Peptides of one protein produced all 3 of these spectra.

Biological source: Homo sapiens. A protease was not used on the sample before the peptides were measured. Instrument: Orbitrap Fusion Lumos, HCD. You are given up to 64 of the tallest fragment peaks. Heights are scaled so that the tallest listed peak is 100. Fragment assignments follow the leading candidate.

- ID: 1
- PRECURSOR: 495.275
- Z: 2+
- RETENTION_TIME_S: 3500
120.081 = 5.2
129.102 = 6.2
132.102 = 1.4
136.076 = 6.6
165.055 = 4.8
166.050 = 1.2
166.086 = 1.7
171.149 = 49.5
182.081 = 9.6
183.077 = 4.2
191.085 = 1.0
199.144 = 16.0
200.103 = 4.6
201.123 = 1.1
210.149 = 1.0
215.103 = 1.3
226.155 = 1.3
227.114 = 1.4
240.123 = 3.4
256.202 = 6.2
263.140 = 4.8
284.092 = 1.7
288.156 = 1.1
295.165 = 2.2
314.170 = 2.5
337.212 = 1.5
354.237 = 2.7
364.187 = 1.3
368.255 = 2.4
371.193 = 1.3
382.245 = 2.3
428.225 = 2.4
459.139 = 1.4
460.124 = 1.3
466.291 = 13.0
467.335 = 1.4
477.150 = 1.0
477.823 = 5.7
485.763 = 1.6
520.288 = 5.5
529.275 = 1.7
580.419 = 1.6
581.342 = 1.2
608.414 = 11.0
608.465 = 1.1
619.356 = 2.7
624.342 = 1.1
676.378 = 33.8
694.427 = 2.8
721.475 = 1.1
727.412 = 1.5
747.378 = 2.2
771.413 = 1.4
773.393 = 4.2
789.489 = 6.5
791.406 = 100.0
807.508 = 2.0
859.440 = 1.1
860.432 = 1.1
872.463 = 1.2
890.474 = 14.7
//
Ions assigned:
120.081 → F immonium
166.086 → y(1)
171.149 → a(2)
199.144 → b(2)
215.103 → int VD
263.140 → y(2)
314.170 → b(3)
364.187 → y(3)
371.193 → b(4)
428.225 → int DGVR
520.288 → y(4)
619.356 → y(5)
676.378 → y(6)
727.412 → b(7)
773.393 → y(7)-H2O
791.406 → y(7)
872.463 → y(8)-H2O
890.474 → y(8)
ID: VVDGVRTPF
Assignment confidence: 0.99
Another precursor seems to contribute: AQPKGVLLY (2+), giving y(1) 182.081, b(2) 200.103, y(2) 295.165, b(6) 581.342, b(7) 694.427, y(7) 789.489, b(8) 807.508

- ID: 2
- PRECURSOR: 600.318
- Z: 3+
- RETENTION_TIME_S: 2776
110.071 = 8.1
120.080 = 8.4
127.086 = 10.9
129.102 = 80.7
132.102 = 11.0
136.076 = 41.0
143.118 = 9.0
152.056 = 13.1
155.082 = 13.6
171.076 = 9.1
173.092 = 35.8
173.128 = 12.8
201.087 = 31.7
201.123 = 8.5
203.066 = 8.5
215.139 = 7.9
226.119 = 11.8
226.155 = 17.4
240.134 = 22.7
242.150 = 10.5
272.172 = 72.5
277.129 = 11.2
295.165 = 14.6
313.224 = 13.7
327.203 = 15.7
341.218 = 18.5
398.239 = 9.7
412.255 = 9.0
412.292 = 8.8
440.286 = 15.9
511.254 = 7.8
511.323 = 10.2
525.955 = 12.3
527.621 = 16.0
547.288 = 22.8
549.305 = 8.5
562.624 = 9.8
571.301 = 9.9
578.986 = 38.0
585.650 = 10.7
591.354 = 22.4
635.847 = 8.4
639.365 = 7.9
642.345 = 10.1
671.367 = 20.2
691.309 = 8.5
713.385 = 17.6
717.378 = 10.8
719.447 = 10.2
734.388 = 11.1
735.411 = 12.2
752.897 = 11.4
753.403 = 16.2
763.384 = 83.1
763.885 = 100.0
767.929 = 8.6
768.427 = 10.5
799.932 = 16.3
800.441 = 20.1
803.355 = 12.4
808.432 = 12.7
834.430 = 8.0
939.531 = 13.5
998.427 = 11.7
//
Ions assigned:
132.102 → y(1)
136.076 → Y immonium
173.092 → a(2)
201.087 → b(2)
295.165 → y(2)
313.224 → int KAL
511.254 → b(5)-H2O
578.986 → precursor-CH4SO 3+
591.354 → y(5)
635.847 → y(11) 2+
639.365 → y(12)-CH4SO 2+
642.345 → b(6)
671.367 → y(12) 2+
713.385 → b(7)
717.378 → b(13) 2+
719.447 → y(6)
735.411 → y(13) 2+
752.897 → b(14) 2+
753.403 → b(14) 2+ isotope
799.932 → y(14) 2+
800.441 → y(14) 2+ isotope
834.430 → b(15) 2+
939.531 → y(8)
ID: AEEKALAM[Oxidation]GYKPKAYL
Assignment confidence: 0.99

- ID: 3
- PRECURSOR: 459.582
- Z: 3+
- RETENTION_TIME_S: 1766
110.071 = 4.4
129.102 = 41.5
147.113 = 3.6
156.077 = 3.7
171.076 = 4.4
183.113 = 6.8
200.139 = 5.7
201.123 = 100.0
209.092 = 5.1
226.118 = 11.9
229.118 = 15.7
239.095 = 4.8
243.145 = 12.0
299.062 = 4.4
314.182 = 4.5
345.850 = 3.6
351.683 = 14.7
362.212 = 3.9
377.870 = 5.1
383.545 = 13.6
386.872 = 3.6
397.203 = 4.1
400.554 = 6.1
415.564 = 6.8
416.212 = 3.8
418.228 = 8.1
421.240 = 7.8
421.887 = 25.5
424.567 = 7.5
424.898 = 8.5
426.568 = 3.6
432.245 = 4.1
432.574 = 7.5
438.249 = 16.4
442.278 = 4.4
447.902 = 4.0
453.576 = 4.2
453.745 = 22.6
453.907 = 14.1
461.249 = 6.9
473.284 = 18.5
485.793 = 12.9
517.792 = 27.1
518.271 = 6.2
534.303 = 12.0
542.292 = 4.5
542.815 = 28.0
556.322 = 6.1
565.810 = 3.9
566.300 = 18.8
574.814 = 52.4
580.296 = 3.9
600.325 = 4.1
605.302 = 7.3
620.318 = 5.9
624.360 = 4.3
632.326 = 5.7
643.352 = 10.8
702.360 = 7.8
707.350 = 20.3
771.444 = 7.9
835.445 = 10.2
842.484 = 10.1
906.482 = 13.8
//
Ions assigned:
200.139 → int KA
201.123 → a(2)
229.118 → b(2)
243.145 → int NK
314.182 → int NKA
383.545 → y(10) 3+
418.228 → y(7) 2+
421.240 → y(11) 3+
438.249 → precursor-CH4SO 3+
442.278 → int NKAK
453.576 → precursor-H2O 3+
453.745 → y(8) 2+
453.907 → precursor-NH3 3+
473.284 → y(4)
485.793 → y(9)-CH4SO 2+
517.792 → y(9) 2+
542.292 → b(5)
542.815 → y(10)-CH4SO 2+
556.322 → y(5)-CH4SO
565.810 → y(10)-H2O 2+
566.300 → y(10)-NH3 2+
574.814 → y(10) 2+
620.318 → y(5)
643.352 → y(6)-CH4SO
707.350 → y(6)
771.444 → y(7)-CH4SO
835.445 → y(7)
842.484 → y(8)-CH4SO
906.482 → y(8)
ID: DLNKAKSM[Oxidation]GQRL
Assignment confidence: 0.99

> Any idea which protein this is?
Trifunctional enzyme subunit beta, mitochondrial (HADHB, P55084).

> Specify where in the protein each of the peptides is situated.
VVDGVRTPF (56-64), DLNKAKSMGQRL (185-196), AEEKALAMGYKPKAYL (322-337).

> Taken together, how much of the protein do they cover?
8%, that is 37 of 474 residues.